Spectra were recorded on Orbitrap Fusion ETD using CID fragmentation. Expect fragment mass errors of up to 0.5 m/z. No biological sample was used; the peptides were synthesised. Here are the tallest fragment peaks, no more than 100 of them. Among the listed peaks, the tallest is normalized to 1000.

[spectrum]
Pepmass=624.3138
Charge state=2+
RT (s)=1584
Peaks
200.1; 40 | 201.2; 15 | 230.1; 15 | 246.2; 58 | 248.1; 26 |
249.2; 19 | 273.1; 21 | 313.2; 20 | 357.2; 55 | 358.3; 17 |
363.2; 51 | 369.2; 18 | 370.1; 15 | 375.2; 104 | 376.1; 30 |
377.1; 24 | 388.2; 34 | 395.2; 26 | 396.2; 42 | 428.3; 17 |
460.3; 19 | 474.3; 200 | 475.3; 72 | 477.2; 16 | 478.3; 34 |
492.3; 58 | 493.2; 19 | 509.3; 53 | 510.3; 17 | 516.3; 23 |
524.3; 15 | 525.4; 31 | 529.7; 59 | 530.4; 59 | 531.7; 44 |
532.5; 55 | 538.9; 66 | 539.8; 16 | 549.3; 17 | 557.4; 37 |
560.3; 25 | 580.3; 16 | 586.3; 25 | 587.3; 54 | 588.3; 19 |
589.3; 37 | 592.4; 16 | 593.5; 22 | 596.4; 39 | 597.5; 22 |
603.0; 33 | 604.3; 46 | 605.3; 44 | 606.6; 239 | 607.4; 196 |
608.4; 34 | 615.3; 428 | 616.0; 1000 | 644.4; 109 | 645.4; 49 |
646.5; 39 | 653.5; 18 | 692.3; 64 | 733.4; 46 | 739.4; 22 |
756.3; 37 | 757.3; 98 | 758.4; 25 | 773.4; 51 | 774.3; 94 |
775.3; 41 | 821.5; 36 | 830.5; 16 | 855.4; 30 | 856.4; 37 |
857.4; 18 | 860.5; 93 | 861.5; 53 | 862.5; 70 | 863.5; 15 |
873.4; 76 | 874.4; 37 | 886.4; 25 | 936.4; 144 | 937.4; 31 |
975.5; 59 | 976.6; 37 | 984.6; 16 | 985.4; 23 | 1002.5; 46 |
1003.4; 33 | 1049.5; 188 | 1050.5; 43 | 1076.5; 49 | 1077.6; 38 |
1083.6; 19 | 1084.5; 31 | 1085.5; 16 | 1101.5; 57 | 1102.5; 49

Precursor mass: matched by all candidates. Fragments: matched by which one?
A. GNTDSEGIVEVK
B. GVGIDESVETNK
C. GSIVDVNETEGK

A - GNTDSEGIVEVK. Totals of matched b and y ions: 17 for A, 3 for B and 2 for C.

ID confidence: very strong, 99%
Labelled peaks: 615.3 [parent-H2O 2+], 474.3 [y4], 644.4 [y6], 375.2 [y3], 757.3 [b8-NH3], 774.3 [b8], 860.5 [y8], 873.4 [b9], 975.5 [y9], 246.2 [y2], 1101.5 [b11], 357.2 [y3-H2O], 861.5 [y8 13C], 773.4 [y7], 1076.5 [y10], 645.4 [y6 13C], 1102.5 [b11 13C], 1002.5 [b10], 604.3 [b6], 775.3 [b8 13C], 1077.6 [y10 13C], 856.4 [b9-NH3], 756.3 [b8-H2O], 874.4 [b9 13C], 976.6 [y9 13C], 388.2 [b4], 1003.4 [b10 13C], 1084.5 [b11-NH3], 855.4 [b9-H2O], 376.1 [y3 13C], 758.4 [b8-NH3 13C], 586.3 [b6-H2O], 985.4 [b10-NH3], 273.1 [b3], 857.4 [b9-NH3 13C], 1085.5 [b11-NH3 13C]